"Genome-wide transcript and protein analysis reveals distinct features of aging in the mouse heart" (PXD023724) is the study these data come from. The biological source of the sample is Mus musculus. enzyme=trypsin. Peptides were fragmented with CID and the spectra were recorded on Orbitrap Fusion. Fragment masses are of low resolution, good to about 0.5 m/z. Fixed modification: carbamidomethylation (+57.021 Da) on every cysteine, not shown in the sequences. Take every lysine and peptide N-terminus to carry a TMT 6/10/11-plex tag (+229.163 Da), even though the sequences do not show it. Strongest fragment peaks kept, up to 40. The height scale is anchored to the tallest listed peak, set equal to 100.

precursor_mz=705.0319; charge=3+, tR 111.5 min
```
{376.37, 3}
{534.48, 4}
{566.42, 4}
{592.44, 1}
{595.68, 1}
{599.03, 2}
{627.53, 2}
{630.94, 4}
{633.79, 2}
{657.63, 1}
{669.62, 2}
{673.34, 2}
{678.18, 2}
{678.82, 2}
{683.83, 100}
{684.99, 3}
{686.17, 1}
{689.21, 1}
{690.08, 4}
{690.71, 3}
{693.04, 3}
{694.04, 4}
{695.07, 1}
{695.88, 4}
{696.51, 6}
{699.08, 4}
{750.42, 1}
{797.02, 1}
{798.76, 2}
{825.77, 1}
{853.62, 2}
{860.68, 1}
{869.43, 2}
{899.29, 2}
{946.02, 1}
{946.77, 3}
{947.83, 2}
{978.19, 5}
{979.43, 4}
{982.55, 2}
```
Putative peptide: no confident match